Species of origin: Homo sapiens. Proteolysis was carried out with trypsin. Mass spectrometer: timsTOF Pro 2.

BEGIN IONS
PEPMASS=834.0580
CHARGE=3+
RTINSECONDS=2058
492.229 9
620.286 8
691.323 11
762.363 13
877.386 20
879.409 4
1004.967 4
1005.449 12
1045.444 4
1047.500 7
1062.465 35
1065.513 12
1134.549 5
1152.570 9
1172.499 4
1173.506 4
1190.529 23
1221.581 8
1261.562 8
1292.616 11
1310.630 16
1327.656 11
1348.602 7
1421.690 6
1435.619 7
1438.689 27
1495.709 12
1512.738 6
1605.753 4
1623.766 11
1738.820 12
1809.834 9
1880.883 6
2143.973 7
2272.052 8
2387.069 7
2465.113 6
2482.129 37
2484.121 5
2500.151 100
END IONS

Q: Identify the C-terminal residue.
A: K (lysine).

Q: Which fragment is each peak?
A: 492.229 [y4]; 620.286 [y5]; 691.323 [y6]; 762.363 [y7]; 877.386 [y8]; 1004.967 [b20++]; 1005.449 [y9]; 1045.444 [y10-NH3]; 1062.465 [y10]; 1134.549 [b11-H2O]; 1152.570 [b11]; 1173.506 [y11-NH3]; 1190.529 [y11]; 1221.581 [b12-H2O]; 1261.562 [y12]; 1292.616 [b13-H2O]; 1310.630 [b13]; 1348.602 [y13]; 1435.619 [y14]; 1438.689 [b14]; 1495.709 [b15]; 1605.753 [b16-H2O]; 1623.766 [b16]; 1809.834 [b18]; 1880.883 [b19]; 2143.973 [y21]; 2272.052 [y22]; 2387.069 [y23]; 2500.151 [precursor]

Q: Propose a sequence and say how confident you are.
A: LDQGNLHTSVSSAQGQDAAQSEEK
Est. probability: 99%

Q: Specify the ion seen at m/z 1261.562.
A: Peak m/z 1261.562 -> y12: the last 12 residues (AQGQDAAQSEEK), charge 1+.

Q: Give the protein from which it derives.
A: Cornulin (CRNN, Q9UBG3), residues 455 to 478.

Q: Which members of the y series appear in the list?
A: y4, y5, y6, y7, y8, y9, y10, y11, y12, y13, y14, y21, y22 and y23.

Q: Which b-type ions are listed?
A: b11, b13, b14, b15, b16, b18, b19 and b20.